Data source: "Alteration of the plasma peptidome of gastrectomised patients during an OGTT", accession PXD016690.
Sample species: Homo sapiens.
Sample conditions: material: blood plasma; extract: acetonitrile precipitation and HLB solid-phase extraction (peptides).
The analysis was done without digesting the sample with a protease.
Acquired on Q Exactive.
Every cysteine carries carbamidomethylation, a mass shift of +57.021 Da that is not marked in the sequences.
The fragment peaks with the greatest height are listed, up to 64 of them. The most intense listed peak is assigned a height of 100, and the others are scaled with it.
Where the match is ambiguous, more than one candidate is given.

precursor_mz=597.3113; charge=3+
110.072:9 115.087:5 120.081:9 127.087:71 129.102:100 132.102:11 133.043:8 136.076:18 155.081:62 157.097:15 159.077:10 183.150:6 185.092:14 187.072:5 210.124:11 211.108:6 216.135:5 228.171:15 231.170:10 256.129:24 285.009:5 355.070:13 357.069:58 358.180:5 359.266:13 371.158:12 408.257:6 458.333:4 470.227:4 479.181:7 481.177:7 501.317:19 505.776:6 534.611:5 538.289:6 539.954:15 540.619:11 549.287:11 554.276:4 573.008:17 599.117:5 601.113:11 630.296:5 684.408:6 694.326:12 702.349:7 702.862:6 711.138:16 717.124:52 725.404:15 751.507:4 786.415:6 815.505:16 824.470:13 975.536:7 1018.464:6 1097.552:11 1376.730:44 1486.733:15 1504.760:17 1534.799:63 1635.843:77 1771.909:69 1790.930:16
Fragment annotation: 127.087 [a2], 132.102 [y1], 133.043 [imm(C(cam))], 155.081 [b2], 231.170 [y2], 256.129 [b3], 358.180 [internal PLM[+15.9949]], 359.266 [y3], 408.257 [y7^2], 458.333 [y4], 684.408 [internal PLM[+15.9949]VKV], 751.507 [y7-64], 815.505 [y7], 975.536 [y8], 1376.730 [y12], 1534.799 [y14], 1635.843 [y15]
Call: GPTGTGESKCPLM[+15.9949]VKVL
Probability: 98%
PTMs: oxidation on M13
Elemental formula: C76H132N20O25S2
Mass error: +0.4 ppm
Explained intensity: 38%
Bonds covered: 9 of 16
From protein: Transthyretin (TTR, P02766)
Location: 21-37
Measured neutral mass: 1788.912 Da
Order not fixed by the main ion series: G1-P2, G4-T5, G6-K9, P11-M13